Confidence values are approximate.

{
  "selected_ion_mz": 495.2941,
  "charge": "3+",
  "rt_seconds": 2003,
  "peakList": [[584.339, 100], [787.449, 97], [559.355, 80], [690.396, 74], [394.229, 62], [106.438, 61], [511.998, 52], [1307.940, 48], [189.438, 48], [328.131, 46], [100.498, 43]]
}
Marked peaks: 394.23 -> y7++, 559.36 -> y5, 584.34 -> b6, 690.40 -> y6, 787.45 -> y7
Putative peptide: KGGLVEIPMGLTLR 90%
PTMs: none
Calculated monoisotopic mass: 1482.8592 Da
Bonds covered: 4 of 13
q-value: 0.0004
Protein: NADH-quinone oxidoreductase subunit NuoF (CPZ25_006595, A0A4P9C6A1)
Organism: Eubacterium maltosivorans
Order not fixed by the main ion series: K1-E6, G10-R14

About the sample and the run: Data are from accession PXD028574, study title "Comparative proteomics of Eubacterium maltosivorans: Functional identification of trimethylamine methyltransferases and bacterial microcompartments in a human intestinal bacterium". The specimen is from Eubacterium maltosivorans. Cell pellets were sonicated, reduced (DTT), denatured (urea), alkylated (acrylamide), cleaned up by PAC on speedbeads, trypsin-digested overnight; peptides analysed by nanoLC-MS/MS on an Orbitrap Exploris 480. The sample: material: cells; medium: basal medium with 2.5 g/L peptone and 2.5 g/L yeast extract; treatment: betaine; dose: 20 mM; time: late exponential phase. The peptides come from proteins digested with trypsin. Fragment spectra were generated by HCD and measured on Orbitrap Exploris 480.